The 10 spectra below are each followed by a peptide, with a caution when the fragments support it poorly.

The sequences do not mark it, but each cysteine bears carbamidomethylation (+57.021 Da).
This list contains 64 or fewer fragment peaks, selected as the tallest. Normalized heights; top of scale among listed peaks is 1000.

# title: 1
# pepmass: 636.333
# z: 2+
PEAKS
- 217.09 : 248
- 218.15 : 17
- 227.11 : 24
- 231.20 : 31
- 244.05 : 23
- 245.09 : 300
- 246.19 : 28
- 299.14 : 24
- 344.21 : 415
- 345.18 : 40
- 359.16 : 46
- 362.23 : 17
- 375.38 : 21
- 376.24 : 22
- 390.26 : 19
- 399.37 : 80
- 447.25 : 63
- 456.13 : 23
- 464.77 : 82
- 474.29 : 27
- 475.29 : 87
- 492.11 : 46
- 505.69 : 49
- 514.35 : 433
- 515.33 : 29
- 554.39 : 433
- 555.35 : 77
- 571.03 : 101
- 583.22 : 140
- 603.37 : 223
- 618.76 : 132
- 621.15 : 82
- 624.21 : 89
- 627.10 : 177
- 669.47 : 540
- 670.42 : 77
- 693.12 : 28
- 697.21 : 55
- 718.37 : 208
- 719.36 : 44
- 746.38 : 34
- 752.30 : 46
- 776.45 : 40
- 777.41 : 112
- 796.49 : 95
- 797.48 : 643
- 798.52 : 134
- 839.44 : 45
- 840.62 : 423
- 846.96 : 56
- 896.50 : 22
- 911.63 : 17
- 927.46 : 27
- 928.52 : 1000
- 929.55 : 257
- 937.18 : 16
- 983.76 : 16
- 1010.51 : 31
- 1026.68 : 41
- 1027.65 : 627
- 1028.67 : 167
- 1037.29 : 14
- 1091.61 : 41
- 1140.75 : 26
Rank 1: MLVMQDPIYR(+6.02), confident
Monoisotopic mass: 1270.6509 Da
Share of listed intensity explained: 75%
Marked peaks: 217.09 a2, 227.11 b2-H2O, 245.09 b2, 344.21 y2 or b3, 399.37 y6(2+), 447.25 a4, 464.77 y7(2+), 475.29 b4, 514.35 y8(2+), 554.39 y4, 555.35 y4 iso1, 571.03 y9(2+), 603.37 b5, 669.47 y5, 670.42 y5 iso1, 718.37 b6, 719.36 b6 iso1, 797.48 y6, 798.52 y6 iso1, 928.52 y7, 929.55 y7 iso1, 1010.51 y8-NH3, 1027.65 y8, 1028.67 y8 iso1, 1091.61 b9, 1140.75 y9

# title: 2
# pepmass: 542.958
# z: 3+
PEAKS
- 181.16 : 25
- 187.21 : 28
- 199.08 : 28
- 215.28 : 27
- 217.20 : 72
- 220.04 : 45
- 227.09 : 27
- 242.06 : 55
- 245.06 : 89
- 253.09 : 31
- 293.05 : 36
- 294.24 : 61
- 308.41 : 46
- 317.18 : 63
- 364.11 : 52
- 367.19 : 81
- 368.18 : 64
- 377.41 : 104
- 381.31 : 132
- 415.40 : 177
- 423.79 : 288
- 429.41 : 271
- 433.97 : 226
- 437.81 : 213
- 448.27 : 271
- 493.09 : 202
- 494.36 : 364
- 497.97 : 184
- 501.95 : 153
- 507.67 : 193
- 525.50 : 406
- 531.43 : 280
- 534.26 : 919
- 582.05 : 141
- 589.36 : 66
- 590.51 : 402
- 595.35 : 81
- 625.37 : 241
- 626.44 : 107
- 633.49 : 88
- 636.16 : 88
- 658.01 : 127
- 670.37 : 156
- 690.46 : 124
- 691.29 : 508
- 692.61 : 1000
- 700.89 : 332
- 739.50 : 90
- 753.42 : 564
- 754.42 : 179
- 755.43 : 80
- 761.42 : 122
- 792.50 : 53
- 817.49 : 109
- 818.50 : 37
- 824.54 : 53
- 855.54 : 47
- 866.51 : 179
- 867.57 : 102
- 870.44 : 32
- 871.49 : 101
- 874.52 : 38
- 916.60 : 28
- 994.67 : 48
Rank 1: SK(+4.03)EVGQQLQDDLMK(+4.03), confident
Monoisotopic mass: 1625.8534 Da
Share of listed intensity explained: 33%
Marked peaks: 220.04 b2, 253.09 b5(2+), 317.18 b6(2+), 377.41 y6(2+) or y3-H2O, 381.31 b7(2+), 433.97 y7(2+), 437.81 b8(2+), 448.27 b4, 497.97 y8(2+), 501.95 b9(2+), 590.51 y10(2+), 625.37 y5, 626.44 y5 iso1, 633.49 b6, 753.42 y6, 754.42 y6 iso1, 761.42 b7, 866.51 y7, 867.57 y7 iso1, 874.52 b8, 994.67 y8

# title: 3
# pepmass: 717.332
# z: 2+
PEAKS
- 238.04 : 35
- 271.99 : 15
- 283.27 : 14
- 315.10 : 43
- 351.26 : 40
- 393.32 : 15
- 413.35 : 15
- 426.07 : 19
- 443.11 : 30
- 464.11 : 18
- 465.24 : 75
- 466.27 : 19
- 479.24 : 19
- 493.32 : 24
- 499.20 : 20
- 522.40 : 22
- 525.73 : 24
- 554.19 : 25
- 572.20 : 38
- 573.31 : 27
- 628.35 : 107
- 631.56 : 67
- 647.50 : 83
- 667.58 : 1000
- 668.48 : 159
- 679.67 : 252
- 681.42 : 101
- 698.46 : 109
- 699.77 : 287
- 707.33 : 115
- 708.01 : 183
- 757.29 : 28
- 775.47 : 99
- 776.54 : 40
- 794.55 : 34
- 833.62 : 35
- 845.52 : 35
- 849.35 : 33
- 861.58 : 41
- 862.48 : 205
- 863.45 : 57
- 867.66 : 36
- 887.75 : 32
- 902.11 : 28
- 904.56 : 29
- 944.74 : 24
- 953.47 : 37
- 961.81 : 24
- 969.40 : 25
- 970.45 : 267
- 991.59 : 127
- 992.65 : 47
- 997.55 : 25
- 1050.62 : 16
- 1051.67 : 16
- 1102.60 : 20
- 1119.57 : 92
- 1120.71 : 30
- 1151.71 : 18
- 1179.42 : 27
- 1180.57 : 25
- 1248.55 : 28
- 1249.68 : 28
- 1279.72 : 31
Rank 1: GPCQESFYNLGR(+6.02), confident
Monoisotopic mass: 1432.6501 Da
Share of listed intensity explained: 27%
Marked peaks: 238.04 y2, 315.10 b3, 351.26 y3, 443.11 b4, 465.24 y4, 466.27 y4 iso1, 554.19 b5-H2O, 572.20 b5, 628.35 y5, 775.47 y6, 776.54 y6 iso1, 845.52 y7-NH3, 862.48 y7, 863.45 y7 iso1, 969.40 b8, 991.59 y8, 992.65 y8 iso1, 1102.60 y9-NH3, 1119.57 y9, 1120.71 y9 iso1, 1179.42 b10-NH3, 1180.57 b10-NH3 iso1, 1279.72 y10

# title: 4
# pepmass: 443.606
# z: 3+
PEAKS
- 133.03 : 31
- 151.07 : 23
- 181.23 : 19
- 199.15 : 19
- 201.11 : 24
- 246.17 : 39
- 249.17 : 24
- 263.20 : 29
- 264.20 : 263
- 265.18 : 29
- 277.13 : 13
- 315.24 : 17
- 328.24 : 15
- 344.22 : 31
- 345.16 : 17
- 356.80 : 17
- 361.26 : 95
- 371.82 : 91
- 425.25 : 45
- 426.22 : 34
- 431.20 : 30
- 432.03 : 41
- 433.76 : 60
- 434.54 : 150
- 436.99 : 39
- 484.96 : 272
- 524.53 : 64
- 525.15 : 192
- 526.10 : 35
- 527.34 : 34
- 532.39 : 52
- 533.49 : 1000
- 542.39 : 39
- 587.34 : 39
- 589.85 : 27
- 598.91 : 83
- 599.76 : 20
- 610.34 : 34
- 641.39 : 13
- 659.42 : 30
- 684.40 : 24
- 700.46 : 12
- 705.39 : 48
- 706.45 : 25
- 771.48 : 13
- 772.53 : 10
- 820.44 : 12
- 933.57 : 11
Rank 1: K(+4.03)LDPELHLDIK(+4.03), confident
Monoisotopic mass: 1327.7951 Da
Share of listed intensity explained: 65%
Marked peaks: 151.07 y1, 264.20 y2, 344.22 b3-NH3, 361.26 b3, 371.82 y6(2+), 484.96 y8(2+), 525.15 b9-NH3(2+), 533.49 b9(2+), 542.39 y9(2+), 587.34 b5, 598.91 y10(2+), 700.46 b6

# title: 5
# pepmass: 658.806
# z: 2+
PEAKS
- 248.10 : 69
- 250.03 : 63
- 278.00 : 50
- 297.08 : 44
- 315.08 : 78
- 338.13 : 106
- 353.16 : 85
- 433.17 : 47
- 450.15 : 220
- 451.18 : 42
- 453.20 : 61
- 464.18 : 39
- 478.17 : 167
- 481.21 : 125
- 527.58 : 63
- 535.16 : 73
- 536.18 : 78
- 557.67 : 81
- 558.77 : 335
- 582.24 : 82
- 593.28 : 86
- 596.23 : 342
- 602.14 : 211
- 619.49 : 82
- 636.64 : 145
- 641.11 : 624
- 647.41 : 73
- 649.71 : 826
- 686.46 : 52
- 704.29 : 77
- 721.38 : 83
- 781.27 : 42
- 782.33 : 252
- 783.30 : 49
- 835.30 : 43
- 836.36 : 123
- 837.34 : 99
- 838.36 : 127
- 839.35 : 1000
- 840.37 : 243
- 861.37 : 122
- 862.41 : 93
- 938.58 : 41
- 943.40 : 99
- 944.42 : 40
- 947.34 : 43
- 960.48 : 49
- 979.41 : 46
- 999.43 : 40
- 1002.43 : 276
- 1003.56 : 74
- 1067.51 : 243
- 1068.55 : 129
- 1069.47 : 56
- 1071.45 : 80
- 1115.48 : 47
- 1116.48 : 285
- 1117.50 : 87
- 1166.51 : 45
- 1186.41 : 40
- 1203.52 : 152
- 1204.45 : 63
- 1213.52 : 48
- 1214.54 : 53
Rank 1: ISNYGWDQSDK(+4.03), confident
Monoisotopic mass: 1315.5983 Da
Share of listed intensity explained: 64%
Marked peaks: 248.10 y2-H2O, 297.08 b3-H2O, 315.08 b3, 353.16 y3, 450.15 a4, 464.18 y4-NH3, 478.17 b4, 481.21 y4, 535.16 b5, 558.77 y9(2+), 593.28 y10-H2O(2+), 596.23 y5, 602.14 y10(2+), 649.71 precursor-H2O(2+), 704.29 b6-NH3, 721.38 b6, 782.33 y6, 783.30 y6 iso1, 836.36 b7, 839.35 y7, 840.37 y7 iso1, 947.34 b8-NH3, 1002.43 y8, 1003.56 y8 iso1, 1116.48 y9, 1117.50 y9 iso1, 1166.51 b10, 1186.41 y10-NH3, 1203.52 y10, 1204.45 y10 iso1

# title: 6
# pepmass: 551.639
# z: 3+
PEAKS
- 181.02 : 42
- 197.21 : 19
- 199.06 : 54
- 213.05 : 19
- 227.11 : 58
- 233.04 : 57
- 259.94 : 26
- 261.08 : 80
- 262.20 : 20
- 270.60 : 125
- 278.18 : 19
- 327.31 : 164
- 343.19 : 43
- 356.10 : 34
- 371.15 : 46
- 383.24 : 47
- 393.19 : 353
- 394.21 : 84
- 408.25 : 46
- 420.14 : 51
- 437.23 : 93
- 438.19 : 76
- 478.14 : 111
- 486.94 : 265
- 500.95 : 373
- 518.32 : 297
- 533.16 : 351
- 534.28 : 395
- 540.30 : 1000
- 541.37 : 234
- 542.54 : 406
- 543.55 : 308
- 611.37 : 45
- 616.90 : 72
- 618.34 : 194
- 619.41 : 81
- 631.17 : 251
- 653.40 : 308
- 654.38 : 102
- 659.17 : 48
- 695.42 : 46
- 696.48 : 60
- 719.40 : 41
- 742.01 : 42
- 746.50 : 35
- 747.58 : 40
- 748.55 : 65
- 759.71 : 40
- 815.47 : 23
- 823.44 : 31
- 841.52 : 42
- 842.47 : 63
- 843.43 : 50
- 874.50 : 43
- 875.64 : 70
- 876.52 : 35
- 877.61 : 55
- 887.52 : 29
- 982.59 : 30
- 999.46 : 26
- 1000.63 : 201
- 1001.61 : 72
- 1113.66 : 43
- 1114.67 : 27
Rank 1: DK(+4.03)WLAPDGLIFPDR(+6.02), confident
Monoisotopic mass: 1651.8967 Da
Share of listed intensity explained: 54%
Marked peaks: 270.60 y4(2+), 278.18 y2-H2O, 327.31 y5(2+), 393.19 y3, 394.21 y3 iso1, 500.95 b9(2+), 518.32 y9(2+), 540.30 y4, 541.37 y4 iso1, 618.34 b5, 619.41 b5 iso1, 631.17 b11(2+), 653.40 y5, 654.38 y5 iso1, 748.55 y6-H2O, 823.44 y7, 887.52 b8, 982.59 b9-H2O, 1000.63 b9, 1001.61 b9 iso1, 1113.66 b10, 1114.67 b10 iso1

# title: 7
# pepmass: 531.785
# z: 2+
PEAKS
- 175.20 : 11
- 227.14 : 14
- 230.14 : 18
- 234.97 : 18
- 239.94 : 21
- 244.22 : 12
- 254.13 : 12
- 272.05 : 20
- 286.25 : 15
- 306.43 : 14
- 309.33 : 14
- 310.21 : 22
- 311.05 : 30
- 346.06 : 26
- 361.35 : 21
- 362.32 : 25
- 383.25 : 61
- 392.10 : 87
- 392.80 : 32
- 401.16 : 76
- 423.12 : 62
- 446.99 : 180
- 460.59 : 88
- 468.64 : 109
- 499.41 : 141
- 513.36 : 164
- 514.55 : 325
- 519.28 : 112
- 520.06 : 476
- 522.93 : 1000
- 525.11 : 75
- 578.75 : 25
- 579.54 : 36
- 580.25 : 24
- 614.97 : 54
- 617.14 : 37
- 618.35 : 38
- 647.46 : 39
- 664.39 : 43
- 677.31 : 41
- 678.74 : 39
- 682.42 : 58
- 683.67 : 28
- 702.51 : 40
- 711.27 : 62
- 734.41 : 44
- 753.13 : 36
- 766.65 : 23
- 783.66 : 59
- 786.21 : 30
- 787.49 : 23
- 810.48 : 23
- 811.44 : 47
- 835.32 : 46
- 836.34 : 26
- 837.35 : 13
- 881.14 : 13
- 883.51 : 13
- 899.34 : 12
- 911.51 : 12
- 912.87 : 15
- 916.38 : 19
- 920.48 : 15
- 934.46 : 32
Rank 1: AASVSSLHER(+6.02), tentative
Marked peaks: 310.21 y2, 311.05 b4-H2O, 446.99 y3, 460.59 y8(2+), 522.93 precursor-H2O(2+), 647.46 y5, 734.41 y6

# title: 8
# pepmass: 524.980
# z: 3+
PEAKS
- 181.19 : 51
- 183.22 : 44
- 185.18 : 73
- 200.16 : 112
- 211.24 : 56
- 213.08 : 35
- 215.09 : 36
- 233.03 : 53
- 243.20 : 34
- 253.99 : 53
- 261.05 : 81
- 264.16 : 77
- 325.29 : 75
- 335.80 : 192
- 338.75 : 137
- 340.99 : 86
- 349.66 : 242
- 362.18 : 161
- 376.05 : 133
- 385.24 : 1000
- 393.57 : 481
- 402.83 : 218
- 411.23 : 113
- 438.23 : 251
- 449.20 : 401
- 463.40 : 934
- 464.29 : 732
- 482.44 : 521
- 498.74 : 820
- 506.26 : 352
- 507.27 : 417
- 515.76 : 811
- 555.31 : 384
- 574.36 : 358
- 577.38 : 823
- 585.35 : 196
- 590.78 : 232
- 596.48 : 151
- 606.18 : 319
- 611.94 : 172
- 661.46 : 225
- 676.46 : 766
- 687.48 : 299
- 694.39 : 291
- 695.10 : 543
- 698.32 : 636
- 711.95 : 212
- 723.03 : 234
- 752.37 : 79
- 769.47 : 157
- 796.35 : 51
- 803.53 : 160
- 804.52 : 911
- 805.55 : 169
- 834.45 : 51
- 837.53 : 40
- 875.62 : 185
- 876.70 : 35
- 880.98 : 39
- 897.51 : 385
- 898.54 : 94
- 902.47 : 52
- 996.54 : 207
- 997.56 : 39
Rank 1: LASQANIAQVLAELK(+4.03), confident
Monoisotopic mass: 1571.9185 Da
Share of listed intensity explained: 58%
Marked peaks: 185.18 b2, 264.16 y2, 338.75 y6(2+), 349.66 b7(2+), 385.24 b8(2+), 402.83 y7(2+), 438.23 y8(2+), 449.20 b9(2+), 464.29 y4, 498.74 b10(2+), 555.31 b11(2+), 577.38 y5, 585.35 b6, 590.78 b12(2+), 676.46 y6, 695.10 y13(2+), 698.32 b7, 711.95 b14(2+), 752.37 b8-NH3, 769.47 b8, 804.52 y7, 805.55 y7 iso1, 875.62 y8, 876.70 y8 iso1, 897.51 b9, 898.54 b9 iso1, 996.54 b10, 997.56 b10 iso1

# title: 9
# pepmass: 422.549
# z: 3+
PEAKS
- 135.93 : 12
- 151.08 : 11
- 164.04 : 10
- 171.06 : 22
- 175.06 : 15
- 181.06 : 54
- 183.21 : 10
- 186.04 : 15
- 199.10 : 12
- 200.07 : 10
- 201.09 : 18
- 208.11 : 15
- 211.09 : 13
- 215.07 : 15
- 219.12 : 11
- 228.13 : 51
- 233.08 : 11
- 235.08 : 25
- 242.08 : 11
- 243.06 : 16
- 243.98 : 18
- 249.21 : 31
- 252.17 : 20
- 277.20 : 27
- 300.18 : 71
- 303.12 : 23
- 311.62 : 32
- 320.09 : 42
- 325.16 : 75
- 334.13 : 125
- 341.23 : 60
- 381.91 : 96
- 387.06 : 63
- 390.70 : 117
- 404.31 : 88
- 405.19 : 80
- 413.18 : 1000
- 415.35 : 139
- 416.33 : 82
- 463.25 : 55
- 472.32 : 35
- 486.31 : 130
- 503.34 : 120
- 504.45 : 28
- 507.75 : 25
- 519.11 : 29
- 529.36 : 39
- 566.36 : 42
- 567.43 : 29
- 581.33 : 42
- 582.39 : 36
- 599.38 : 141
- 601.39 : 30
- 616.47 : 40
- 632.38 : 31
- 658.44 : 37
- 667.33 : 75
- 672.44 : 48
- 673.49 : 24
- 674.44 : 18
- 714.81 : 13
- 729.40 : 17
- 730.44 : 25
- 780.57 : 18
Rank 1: DAHGNTALAYAR(+6.02), leaning
Marked peaks: 300.18 y5(2+), 334.13 b7(2+), 381.91 b8-H2O(2+), 390.70 b8(2+), 415.35 y3, 486.31 y4, 507.75 b10(2+), 581.33 y5-H2O, 599.38 y5, 667.33 b7

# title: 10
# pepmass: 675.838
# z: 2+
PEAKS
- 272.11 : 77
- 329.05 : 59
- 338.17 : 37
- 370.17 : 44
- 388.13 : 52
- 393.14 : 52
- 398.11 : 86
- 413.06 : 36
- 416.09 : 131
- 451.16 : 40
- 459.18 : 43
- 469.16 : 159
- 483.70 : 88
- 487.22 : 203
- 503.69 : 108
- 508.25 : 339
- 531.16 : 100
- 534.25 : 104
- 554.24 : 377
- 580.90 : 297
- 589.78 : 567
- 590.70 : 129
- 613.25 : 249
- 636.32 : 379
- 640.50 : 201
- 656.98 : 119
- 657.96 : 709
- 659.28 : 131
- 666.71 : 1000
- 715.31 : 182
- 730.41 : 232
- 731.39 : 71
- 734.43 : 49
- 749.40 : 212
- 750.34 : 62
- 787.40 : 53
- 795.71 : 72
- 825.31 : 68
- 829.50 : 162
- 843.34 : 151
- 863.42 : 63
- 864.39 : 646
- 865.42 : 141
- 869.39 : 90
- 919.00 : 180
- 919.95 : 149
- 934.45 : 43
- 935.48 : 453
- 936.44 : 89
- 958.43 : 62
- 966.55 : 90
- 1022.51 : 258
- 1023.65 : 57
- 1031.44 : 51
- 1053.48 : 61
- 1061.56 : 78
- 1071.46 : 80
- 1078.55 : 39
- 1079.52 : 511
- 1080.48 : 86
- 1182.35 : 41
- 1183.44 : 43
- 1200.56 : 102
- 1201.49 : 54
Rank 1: GDVGSADIQDLEK(+4.03), confident
Monoisotopic mass: 1349.6612 Da
Share of listed intensity explained: 64%
Marked peaks: 272.11 b3, 329.05 b4, 388.13 a5, 393.14 y3, 398.11 b5-H2O, 416.09 b5, 469.16 b6-H2O, 487.22 b6, 508.25 y4, 580.90 y11-H2O(2+), 589.78 y11(2+), 636.32 y5, 666.71 precursor-H2O(2+), 715.31 b8, 749.40 y6, 750.34 y6 iso1, 825.31 b9-H2O, 843.34 b9, 864.39 y7, 865.42 y7 iso1, 935.48 y8, 936.44 y8 iso1, 958.43 b10, 1022.51 y9, 1023.65 y9 iso1, 1053.48 b11-H2O, 1061.56 y10-H2O, 1071.46 b11, 1079.52 y10, 1080.48 y10 iso1, 1183.44 b12-NH3, 1200.56 b12, 1201.49 b12 iso1

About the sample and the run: Organism: Homo sapiens. Enzyme: trypsin. For these measurements the instrument was LTQ Orbitrap Elite. The fragment scans are low resolution (about ±0.5 m/z).